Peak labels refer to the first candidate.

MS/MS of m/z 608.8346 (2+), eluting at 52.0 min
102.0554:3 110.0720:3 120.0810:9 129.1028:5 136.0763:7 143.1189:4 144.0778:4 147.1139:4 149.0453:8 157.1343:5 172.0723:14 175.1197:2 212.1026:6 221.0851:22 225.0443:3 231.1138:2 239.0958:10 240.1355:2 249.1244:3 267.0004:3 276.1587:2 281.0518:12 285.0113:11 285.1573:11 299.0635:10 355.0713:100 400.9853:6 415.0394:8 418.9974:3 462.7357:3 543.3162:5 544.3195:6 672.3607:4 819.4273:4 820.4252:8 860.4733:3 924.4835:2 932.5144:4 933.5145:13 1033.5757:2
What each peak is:
147.1139 → y1
276.1587 → y2
543.3162 → y5
672.3607 → y6
819.4273 → y7
932.5144 → y8
172.0723 → b2
285.1573 → b3
129.1028 → y1-H2O
924.4835 → b9-NH3
144.0778 → a2
102.0554 → imm. E
120.0810 → imm. F
Call: NGILFEGPIEK [0.99]
Modifications: none | Elemental formula: C56H89N13O17 | Precursor mass error: +3.9 ppm | Explained intensity: 21% | Cleavages seen: 7 of 10 | Species: Saccharomyces cerevisiae

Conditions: organism=Saccharomyces cerevisiae. Recorded for this sample: material: mitochondria; genotype: wild type; method: Orbitrap Exploris 480, DDA positive mode. Digestion was done with trypsin. Method used for fragmentation: HCD.